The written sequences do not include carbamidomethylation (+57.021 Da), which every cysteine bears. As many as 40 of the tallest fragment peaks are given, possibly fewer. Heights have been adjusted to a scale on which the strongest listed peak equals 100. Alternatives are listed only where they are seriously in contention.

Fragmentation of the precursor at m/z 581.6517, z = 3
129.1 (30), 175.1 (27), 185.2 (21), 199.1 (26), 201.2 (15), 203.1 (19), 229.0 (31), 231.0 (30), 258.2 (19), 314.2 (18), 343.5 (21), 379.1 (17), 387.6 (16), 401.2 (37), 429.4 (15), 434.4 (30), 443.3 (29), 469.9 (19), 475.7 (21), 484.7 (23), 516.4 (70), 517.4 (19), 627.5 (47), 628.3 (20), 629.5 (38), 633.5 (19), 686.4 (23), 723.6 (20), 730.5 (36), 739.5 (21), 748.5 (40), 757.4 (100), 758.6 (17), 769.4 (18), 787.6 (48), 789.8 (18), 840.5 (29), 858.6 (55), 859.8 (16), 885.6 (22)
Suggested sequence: TEIRDAAQAGTLDLLR (prob. 0.99)
Elemental formula: C73H127N23O26 | Error: +0.6 ppm | Bonds covered: 9 of 15 | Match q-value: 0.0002
Labelled peaks:
mz,ion
175.1,y1
401.2,y3
201.2,y3(2+)
516.4,y4
629.5,y5
730.5,y6
787.6,y7
858.6,y8
231.0,b2
686.4,b6
885.6,b8
443.3,b8(2+)
769.4,y7-H2O
739.5,b7-H2O
434.4,b8-H2O(2+)
469.9,b9-H2O(2+)
203.1,a2
757.4,b7 or y14(2+)
517.4,y4 13C
859.8,y8 13C

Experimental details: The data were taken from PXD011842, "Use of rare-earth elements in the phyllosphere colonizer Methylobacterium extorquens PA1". The analysed material came from Methylorubrum extorquens PA1. Conditions of this sample: strain: PA1; material: bacterial cells. Protein cleavage by trypsin. Mass spectrometer: Orbitrap Fusion. Fragmentation method: HCD. Fragment tolerance: 0.5 m/z.